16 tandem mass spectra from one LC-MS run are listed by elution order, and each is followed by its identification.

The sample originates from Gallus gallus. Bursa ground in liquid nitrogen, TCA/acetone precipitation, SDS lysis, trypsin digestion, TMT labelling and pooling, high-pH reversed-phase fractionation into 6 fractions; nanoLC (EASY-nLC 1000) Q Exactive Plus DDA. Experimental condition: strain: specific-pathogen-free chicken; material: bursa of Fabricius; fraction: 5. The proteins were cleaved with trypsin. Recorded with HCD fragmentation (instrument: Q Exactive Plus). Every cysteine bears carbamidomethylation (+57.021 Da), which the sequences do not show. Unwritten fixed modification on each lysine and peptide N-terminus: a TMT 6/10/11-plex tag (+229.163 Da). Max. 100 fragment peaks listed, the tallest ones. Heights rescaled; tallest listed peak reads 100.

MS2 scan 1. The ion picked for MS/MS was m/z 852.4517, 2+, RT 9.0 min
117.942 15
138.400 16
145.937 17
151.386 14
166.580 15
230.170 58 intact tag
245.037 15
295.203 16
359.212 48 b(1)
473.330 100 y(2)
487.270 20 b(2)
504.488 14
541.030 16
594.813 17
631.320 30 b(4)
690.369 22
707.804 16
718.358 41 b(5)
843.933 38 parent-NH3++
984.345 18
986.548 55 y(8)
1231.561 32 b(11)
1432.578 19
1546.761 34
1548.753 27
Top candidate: EQGSSPGGSSQPK (90%)
Elemental formula: C65[13C]8H120N18[15N]2O26 | Mass error: -0.2 ppm | Precursor neutral mass: 1702.889 Da

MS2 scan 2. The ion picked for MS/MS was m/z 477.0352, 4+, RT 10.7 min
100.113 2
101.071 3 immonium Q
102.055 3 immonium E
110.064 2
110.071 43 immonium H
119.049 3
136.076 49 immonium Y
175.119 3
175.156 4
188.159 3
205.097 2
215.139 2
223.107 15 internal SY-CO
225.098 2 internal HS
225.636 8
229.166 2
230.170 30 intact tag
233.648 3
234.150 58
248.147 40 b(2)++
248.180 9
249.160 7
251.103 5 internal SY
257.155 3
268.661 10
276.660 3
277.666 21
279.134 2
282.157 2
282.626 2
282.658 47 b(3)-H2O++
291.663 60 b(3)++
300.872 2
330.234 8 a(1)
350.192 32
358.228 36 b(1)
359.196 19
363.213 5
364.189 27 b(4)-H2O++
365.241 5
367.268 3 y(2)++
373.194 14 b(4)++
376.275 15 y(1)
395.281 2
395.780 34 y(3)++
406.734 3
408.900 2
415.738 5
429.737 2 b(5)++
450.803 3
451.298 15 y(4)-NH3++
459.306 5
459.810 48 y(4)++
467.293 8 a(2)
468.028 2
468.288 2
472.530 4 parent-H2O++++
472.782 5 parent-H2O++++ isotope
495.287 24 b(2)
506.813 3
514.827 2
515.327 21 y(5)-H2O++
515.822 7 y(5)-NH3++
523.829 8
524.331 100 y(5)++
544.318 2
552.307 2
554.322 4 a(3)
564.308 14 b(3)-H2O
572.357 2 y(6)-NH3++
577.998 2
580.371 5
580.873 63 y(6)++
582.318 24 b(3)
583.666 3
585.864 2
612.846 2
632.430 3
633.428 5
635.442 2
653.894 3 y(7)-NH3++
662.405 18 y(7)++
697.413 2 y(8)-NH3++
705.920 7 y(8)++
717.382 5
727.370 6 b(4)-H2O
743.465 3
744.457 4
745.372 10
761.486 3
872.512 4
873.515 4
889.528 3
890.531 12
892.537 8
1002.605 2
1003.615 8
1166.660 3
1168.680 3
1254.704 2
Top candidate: QHSYIEQGKK (99%)
Elemental formula: C77[13C]12H144N19[15N]3O23 | Mass error: +1.5 ppm | Precursor neutral mass: 1904.112 Da

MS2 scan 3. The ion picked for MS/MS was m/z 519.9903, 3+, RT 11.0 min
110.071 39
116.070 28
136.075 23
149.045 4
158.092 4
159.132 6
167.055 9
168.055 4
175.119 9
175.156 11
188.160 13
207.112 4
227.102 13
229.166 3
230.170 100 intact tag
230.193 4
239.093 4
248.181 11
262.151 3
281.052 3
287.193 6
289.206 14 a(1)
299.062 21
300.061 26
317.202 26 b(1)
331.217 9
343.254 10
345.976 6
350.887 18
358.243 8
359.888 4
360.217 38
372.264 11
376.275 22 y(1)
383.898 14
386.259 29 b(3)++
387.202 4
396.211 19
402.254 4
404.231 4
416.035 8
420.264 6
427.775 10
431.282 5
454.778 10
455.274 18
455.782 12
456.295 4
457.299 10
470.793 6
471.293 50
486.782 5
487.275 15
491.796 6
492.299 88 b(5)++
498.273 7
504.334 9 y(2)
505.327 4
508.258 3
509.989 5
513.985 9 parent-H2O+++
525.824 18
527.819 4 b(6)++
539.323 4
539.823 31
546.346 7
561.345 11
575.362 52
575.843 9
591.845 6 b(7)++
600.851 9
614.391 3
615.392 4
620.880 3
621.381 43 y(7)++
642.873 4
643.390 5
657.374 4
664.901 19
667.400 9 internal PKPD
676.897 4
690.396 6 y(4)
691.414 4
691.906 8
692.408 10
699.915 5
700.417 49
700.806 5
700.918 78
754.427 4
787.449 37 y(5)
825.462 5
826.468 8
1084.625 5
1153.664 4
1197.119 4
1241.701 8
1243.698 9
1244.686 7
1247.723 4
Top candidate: SPKPDAQK (99%)
Elemental formula: C61[13C]12H123N14[15N]3O19 | Mass error: -0.3 ppm | Precursor neutral mass: 1556.949 Da

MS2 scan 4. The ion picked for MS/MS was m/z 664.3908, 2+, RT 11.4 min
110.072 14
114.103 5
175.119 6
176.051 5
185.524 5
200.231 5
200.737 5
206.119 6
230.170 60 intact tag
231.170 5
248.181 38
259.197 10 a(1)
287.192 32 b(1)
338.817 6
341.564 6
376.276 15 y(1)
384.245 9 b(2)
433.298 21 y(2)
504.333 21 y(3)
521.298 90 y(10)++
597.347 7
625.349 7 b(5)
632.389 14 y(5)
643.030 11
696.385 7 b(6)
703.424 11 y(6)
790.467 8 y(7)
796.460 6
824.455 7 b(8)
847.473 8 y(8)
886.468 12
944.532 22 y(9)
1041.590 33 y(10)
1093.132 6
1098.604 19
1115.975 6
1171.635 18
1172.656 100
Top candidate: GPPGSAGAAGK (99%)
Elemental formula: C52[13C]8H100N14[15N]2O17 | Mass error: +0.7 ppm | Precursor neutral mass: 1326.767 Da

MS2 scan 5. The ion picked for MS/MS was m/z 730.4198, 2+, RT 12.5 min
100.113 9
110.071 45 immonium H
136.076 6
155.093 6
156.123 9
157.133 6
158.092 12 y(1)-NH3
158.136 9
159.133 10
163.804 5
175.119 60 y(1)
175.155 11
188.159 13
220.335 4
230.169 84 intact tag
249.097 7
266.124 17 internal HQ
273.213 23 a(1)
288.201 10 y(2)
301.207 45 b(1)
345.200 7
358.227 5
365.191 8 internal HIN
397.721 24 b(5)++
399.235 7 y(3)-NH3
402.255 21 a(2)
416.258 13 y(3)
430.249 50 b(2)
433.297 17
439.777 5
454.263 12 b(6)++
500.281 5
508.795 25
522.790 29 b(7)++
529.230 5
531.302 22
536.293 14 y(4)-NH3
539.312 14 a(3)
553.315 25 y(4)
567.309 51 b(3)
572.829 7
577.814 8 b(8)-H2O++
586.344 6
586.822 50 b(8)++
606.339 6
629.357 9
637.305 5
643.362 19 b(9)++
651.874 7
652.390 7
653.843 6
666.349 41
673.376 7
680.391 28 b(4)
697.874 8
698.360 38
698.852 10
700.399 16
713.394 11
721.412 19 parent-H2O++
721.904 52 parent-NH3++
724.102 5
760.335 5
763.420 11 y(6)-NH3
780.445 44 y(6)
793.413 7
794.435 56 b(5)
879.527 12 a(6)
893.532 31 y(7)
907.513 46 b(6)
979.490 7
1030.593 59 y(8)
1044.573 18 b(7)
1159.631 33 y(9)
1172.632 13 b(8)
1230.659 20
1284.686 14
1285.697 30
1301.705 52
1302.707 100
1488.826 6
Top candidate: AEHINIHQLR (99%)
Elemental formula: C61[13C]4H107N20[15N]O17 | Mass error: -0.5 ppm | Precursor neutral mass: 1458.825 Da

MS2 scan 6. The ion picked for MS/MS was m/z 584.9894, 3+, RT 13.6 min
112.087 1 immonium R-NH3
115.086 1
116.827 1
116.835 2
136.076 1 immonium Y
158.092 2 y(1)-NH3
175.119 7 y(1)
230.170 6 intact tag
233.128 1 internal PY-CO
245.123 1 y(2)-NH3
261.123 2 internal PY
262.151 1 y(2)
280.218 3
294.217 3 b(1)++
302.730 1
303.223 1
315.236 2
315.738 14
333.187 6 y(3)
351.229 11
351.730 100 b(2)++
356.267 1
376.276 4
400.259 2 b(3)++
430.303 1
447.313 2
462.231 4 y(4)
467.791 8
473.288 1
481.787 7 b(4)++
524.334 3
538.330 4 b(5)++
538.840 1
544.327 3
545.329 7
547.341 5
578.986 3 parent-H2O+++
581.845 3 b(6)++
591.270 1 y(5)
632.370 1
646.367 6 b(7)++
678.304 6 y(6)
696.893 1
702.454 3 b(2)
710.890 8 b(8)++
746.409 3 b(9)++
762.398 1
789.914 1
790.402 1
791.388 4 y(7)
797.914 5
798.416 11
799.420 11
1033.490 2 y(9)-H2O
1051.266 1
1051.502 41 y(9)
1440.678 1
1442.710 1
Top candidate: KDPYISEEASR (99%)
Elemental formula: C71[13C]8H127N17[15N]2O25 | Mass error: +0.2 ppm | Precursor neutral mass: 1751.946 Da

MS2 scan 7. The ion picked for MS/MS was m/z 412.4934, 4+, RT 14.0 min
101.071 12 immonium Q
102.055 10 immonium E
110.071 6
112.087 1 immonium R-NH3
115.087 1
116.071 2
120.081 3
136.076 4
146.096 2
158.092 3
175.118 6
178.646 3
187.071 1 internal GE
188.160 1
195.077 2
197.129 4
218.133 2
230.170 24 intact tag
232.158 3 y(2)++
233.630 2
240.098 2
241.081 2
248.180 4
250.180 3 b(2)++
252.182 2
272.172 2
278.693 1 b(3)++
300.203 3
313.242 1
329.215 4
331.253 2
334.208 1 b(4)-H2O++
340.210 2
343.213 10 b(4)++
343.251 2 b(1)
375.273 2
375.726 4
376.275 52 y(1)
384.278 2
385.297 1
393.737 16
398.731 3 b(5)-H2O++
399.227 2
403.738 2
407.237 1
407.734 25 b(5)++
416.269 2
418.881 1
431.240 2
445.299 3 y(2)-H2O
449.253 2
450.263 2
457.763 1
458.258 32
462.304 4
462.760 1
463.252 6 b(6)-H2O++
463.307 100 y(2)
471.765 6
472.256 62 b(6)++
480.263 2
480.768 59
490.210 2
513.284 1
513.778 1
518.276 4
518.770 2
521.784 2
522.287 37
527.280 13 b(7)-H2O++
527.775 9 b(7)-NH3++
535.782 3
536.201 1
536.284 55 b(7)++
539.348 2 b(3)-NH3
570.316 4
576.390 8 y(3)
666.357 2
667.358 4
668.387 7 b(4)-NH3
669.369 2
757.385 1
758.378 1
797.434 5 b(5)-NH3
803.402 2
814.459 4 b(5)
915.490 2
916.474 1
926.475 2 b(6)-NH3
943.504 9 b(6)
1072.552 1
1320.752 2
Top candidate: LRGEEEQISK (99%)
Elemental formula: C65[13C]8H125N17[15N]2O23 | Mass error: +2.4 ppm | Precursor neutral mass: 1645.944 Da

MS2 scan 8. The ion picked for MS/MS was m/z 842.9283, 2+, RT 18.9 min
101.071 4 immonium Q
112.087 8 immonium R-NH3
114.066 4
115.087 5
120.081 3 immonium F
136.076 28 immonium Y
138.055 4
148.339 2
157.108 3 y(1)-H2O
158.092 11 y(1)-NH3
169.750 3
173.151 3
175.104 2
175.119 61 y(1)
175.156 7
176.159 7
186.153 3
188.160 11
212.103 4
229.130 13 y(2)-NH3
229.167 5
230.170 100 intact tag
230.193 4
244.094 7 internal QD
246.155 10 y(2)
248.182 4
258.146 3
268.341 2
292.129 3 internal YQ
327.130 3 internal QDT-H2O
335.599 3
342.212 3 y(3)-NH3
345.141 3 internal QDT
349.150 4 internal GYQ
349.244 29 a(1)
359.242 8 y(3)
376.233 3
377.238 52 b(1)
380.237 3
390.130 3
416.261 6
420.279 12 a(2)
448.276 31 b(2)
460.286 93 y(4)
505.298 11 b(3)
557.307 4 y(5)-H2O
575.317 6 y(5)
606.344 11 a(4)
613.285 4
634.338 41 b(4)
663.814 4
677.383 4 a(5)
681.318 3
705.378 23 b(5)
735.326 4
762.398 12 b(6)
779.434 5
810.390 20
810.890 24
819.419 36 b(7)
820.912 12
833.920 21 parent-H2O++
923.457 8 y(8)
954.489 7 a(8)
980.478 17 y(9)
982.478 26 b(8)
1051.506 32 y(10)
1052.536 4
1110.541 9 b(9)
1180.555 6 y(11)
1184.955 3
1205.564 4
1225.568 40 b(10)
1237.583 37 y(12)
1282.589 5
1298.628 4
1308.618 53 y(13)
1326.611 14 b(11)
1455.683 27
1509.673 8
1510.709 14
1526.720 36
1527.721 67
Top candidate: FAGEAGGYQDTIAR (99%)
Elemental formula: C71[13C]4H114N19[15N]O24 | Mass error: +0.1 ppm | Precursor neutral mass: 1683.842 Da

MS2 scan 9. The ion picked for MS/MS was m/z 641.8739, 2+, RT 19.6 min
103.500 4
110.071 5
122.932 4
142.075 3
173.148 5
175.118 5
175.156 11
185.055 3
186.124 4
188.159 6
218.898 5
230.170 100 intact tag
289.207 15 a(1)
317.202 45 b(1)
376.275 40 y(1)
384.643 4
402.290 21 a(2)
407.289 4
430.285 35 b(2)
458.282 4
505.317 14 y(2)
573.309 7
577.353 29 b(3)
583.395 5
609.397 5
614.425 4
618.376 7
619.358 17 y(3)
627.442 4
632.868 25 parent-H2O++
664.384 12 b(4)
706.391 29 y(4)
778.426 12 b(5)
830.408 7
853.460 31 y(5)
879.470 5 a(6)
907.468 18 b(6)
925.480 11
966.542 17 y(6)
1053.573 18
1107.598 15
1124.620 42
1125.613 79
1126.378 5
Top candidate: SIFSNEK (99%)
Elemental formula: C52[13C]8H97N11[15N]2O17 | Mass error: -0.2 ppm | Precursor neutral mass: 1281.733 Da

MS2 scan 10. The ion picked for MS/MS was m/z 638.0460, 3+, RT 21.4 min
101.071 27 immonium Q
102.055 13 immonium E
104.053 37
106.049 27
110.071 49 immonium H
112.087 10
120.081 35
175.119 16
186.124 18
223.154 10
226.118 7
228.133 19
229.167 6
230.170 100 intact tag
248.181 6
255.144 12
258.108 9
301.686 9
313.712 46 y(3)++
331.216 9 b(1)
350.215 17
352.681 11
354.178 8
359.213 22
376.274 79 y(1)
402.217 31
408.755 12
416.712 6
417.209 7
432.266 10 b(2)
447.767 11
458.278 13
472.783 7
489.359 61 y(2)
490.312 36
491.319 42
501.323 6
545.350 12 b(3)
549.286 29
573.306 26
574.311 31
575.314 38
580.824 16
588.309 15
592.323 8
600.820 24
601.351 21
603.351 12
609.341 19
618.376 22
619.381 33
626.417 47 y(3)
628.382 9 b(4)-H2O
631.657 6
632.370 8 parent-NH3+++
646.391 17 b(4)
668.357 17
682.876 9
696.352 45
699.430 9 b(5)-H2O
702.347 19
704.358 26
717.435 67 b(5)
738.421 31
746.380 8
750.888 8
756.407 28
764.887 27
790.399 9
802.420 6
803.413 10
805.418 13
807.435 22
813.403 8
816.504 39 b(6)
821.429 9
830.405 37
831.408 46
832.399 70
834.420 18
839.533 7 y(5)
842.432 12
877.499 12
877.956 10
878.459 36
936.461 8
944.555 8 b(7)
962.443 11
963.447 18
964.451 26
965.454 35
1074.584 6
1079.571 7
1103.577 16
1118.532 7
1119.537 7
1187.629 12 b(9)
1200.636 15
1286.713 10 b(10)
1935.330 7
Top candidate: TTITAVQENVHLK (99%)
Elemental formula: C79[13C]8H148N20[15N]2O25 | Mass error: -1.7 ppm | Precursor neutral mass: 1911.116 Da

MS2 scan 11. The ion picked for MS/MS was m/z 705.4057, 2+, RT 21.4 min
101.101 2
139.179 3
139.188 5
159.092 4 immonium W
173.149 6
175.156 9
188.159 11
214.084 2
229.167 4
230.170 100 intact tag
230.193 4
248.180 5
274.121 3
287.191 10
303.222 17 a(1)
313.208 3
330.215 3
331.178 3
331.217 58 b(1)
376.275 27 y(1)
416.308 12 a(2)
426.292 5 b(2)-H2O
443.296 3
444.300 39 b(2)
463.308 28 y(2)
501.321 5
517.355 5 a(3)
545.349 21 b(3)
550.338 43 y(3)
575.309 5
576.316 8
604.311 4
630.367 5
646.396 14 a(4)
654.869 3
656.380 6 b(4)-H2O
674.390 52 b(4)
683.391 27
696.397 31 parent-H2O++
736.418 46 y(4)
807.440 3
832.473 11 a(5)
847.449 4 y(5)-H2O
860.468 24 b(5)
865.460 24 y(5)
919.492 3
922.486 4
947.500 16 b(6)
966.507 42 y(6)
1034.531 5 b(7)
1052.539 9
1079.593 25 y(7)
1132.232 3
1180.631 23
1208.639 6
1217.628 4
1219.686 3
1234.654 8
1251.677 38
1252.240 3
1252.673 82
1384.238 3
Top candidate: TLTEWSSK (99%)
Elemental formula: C58[13C]8H106N12[15N]2O19 | Mass error: +0.1 ppm | Precursor neutral mass: 1408.797 Da

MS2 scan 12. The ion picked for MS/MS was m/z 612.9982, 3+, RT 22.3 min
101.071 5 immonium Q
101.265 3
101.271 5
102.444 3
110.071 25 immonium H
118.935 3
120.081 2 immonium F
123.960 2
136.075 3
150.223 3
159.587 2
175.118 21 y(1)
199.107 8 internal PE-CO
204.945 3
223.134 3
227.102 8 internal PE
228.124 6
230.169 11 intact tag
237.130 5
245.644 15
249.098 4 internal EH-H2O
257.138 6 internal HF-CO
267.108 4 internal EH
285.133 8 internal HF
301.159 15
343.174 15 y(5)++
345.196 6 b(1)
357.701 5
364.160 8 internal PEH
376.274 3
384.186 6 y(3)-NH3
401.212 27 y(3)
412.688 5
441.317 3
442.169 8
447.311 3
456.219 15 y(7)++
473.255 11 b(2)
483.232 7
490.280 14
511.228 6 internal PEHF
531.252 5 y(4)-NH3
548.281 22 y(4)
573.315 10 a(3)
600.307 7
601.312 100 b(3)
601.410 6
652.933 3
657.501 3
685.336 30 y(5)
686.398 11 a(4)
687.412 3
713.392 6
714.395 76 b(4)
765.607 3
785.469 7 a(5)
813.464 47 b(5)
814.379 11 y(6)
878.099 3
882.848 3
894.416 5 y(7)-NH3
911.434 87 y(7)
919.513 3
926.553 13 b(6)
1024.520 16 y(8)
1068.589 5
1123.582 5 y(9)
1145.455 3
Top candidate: DQQLVLPEHFPER (99%)
Elemental formula: C80[13C]4H130N21[15N]O24 | Mass error: -0.3 ppm | Precursor neutral mass: 1835.973 Da

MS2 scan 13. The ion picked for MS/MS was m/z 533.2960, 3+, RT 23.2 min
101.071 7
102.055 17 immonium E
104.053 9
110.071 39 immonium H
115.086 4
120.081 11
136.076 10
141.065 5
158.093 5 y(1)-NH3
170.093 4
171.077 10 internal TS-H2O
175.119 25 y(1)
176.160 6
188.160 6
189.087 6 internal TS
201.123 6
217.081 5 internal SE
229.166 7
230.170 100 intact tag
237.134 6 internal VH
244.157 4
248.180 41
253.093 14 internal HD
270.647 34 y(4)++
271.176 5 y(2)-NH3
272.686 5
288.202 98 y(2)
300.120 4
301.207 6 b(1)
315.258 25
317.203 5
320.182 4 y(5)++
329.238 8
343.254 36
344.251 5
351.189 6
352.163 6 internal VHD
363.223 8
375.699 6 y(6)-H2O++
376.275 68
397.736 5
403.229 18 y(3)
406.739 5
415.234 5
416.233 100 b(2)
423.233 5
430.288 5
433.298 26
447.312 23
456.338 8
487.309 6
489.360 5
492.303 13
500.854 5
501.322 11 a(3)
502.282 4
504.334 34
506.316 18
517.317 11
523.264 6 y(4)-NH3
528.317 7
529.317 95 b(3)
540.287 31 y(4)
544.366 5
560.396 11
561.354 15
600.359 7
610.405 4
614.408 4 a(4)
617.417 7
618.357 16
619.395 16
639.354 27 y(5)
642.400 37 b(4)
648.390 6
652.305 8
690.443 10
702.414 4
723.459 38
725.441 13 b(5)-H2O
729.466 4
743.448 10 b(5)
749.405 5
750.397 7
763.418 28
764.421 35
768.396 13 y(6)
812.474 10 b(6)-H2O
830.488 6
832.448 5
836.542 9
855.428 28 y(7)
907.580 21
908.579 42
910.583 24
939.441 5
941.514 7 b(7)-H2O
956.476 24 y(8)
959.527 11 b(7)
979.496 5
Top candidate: ADILTSEVHDLR (99%)
Elemental formula: C66[13C]4H117N18[15N]O23 | Mass error: -0.8 ppm | Precursor neutral mass: 1596.866 Da

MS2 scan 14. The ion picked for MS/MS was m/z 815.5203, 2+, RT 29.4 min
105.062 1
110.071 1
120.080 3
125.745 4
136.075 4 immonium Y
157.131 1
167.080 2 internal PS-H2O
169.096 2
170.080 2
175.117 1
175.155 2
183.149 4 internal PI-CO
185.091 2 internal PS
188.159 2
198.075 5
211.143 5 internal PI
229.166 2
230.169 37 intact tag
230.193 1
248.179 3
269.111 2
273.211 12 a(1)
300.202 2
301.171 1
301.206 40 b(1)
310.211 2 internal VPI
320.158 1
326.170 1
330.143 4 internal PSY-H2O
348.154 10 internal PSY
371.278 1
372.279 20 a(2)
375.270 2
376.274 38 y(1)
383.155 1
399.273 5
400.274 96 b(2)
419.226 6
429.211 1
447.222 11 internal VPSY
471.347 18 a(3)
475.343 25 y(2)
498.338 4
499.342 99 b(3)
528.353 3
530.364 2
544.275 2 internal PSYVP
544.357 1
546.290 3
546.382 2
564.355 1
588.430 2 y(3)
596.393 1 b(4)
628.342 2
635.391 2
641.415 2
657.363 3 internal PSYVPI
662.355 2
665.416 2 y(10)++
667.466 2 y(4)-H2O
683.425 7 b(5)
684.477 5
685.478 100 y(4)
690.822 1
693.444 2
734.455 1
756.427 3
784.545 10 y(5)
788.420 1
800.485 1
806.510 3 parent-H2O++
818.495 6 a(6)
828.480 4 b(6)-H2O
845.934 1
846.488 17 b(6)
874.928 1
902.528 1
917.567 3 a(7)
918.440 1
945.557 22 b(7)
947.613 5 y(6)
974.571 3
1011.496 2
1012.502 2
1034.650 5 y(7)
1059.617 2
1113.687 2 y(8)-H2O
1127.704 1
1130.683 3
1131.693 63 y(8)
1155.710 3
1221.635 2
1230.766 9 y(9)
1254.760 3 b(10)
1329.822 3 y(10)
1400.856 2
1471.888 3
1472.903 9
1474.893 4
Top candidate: AVVPSYVPIVK (99%)
Elemental formula: C73[13C]8H134N14[15N]2O18 | Mass error: -0.7 ppm | Precursor neutral mass: 1629.026 Da

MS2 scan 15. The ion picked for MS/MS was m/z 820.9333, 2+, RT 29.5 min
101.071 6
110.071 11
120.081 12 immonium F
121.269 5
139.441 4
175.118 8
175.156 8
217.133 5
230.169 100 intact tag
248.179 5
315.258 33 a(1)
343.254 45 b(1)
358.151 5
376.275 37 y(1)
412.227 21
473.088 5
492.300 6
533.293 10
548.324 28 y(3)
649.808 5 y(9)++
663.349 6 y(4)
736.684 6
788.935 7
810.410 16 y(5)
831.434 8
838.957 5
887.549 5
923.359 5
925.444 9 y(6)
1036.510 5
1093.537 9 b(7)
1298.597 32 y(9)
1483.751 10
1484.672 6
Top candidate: LPFEDFDGDK (99%)
Elemental formula: C70[13C]8H115N13[15N]2O23 | Mass error: +1.3 ppm | Precursor neutral mass: 1639.852 Da

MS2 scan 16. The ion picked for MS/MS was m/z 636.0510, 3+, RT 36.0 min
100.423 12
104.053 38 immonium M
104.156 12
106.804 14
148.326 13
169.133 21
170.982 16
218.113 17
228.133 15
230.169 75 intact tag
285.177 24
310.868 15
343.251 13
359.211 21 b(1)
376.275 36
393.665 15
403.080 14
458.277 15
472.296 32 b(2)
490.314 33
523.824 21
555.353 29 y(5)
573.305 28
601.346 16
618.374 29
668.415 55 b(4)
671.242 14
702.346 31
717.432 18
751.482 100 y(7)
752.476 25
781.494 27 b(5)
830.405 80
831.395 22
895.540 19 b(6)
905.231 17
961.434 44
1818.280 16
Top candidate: EIPVLNM[+15.9949]LPVPLVAR (99%)
Elemental formula: C85[13C]4H153N20[15N]O22S | Mass error: -0.7 ppm | Precursor neutral mass: 1905.131 Da